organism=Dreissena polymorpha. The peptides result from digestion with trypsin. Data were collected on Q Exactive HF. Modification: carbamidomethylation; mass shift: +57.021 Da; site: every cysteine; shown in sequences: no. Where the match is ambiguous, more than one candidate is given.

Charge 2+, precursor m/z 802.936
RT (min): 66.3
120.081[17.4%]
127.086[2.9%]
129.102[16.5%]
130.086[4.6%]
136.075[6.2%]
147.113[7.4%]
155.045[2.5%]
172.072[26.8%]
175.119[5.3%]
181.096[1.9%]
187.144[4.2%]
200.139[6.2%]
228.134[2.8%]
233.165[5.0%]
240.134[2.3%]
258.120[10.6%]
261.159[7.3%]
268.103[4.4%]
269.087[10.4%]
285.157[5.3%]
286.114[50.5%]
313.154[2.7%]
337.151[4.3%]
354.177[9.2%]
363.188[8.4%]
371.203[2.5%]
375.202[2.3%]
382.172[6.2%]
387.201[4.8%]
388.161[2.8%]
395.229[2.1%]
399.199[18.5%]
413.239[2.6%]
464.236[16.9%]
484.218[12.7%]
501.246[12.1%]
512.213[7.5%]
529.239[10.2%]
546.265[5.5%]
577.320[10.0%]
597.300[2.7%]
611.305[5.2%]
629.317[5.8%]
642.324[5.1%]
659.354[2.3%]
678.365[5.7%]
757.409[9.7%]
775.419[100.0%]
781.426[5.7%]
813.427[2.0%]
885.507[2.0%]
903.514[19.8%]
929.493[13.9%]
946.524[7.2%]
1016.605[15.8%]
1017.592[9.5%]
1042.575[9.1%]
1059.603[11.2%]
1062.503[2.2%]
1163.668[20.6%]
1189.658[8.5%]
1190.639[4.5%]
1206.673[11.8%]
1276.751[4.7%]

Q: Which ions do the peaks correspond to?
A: 147.113 is y1, 363.188 is y3, 464.236 is y4, 577.320 is y5, 678.365 is y6, 775.419 is y7, 946.524 is y8, 1059.603 is y9, 1206.673 is y10, 172.072 is b2, 286.114 is b3, 399.199 is b4, 546.265 is b5, 659.354 is b6, 129.102 is y1-H2O, 130.086 is y1-NH3, 757.409 is y7-H2O, 929.493 is y8-NH3, 1042.575 is y9-NH3, 155.045 is b2-NH3, 268.103 is b3-H2O, 269.087 is b3-NH3, 382.172 is b4-NH3, 529.239 is b5-NH3, 642.324 is b6-NH3, 813.427 is b7-NH3, 258.120 is a3, 371.203 is a4, 200.139 is int(NL-CO), 228.134 is int(NL), 233.165 is int(LF-CO), 261.159 is int(LF), 285.157 is int(GNL), 375.202 is int(NLF), 413.239 is int(PTLT), 629.317 is int(PTLTSE), 120.081 is imm. F

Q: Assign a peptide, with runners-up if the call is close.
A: NGNLFLK[+43.0058]PTLTSEK (very likely, 90%)

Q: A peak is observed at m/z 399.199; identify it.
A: The annotation at m/z 399.199 is b4, which stands for the first 4 residues (NGNL), charge 1+.

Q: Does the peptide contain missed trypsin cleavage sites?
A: None present.